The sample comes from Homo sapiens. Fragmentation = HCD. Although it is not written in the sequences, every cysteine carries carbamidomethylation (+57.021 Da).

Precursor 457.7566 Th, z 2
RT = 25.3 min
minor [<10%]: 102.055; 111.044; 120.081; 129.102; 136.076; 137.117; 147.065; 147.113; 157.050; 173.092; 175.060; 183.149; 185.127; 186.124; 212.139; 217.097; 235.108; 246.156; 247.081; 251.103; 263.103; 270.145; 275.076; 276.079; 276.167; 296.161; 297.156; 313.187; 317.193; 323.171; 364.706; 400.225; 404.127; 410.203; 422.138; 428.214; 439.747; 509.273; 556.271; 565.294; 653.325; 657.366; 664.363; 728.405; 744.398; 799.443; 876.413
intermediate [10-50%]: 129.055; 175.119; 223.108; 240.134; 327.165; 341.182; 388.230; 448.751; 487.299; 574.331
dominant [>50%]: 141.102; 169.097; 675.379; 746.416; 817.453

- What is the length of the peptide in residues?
  It has 10 residues.

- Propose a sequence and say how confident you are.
  PAATSVAAAR (0.99)

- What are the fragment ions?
  y1 at 175.12, y2 at 246.16, y3 at 317.19, y4 at 388.23, y5 at 487.30, y6 at 574.33, y7 at 675.38, y8 at 746.42, y9 at 817.45, b2 at 169.10, b3 at 240.13, b4 at 341.18, b5 at 428.21, y7-18 at 657.37, y8-18 at 728.41, y8-18^2 at 364.71, y9-18 at 799.44, y9-18^2 at 400.23, b4-18 at 323.17, b5-18 at 410.20, b6-18 at 509.27, a2 at 141.10, a3 at 212.14, a4 at 313.19, prec-18^2 at 448.75, internal-AT at 173.09